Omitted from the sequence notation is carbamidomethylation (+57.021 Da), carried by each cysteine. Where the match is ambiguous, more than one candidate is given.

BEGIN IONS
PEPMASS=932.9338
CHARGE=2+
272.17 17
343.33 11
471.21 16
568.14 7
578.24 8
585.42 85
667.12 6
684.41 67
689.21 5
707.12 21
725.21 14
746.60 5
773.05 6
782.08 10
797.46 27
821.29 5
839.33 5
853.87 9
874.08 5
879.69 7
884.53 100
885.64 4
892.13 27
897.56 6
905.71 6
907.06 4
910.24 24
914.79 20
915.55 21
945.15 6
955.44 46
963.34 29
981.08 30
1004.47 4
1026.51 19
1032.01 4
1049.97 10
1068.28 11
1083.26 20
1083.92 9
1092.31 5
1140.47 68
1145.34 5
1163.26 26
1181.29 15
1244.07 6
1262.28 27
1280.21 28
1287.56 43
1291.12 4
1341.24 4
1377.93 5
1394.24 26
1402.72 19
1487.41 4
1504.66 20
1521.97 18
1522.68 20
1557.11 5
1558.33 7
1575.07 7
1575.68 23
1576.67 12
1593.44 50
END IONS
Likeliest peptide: ASGSCDFGGAASIVNQAPR - 0.99
Modifications: only the fixed ones; Molecular formula: C76H121N25O28S; Monoisotopic mass: 1863.8534 Da; Explained intensity: 79%; Protein match: Beta-1,3-glucanase (OJ1058_A12.142, B9FXP4); Precursor neutral mass: 1863.853 Da
Peak labels: y2 = 272.17 | y3 = 343.33 | y4 = 471.21 | y5-NH3 = 568.14 | b6 = 578.24 | y5 = 585.42 | y6-NH3 = 667.12 | y6 = 684.41 | b7-H2O = 707.12 | b7 = 725.21 | b8 or y15(2+) = 782.08 | y7 = 797.46 | b9-H2O = 821.29 | b9 = 839.33 | y17(2+) = 853.87 | y8 = 884.53 | y8 13C = 885.64 | b10-H2O = 892.13 | y18(2+) = 897.56 | b10 = 910.24 | y9 = 955.44 | b11-H2O = 963.34 | b11 = 981.08 | y10 = 1026.51 | b12 = 1068.28 | y11 = 1083.26 | y12 = 1140.47 | b13-H2O = 1163.26 | b13 = 1181.29 | b14-H2O = 1262.28 | y13 = 1287.56 | y14 = 1402.72 | b16-H2O = 1504.66 | b16 = 1522.68 | b17-H2O = 1575.68 | b17 = 1593.44

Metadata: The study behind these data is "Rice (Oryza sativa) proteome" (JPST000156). In terms of species, the sample is from Oryza sativa. Recorded for this sample: material: undifferentiated cultured cells; extract: tryptic digest; fraction: SCX fraction 2. The protease used was trypsin. MS/MS acquired on LTQ Orbitrap. Fragment m/z values are accurate only to about 0.5.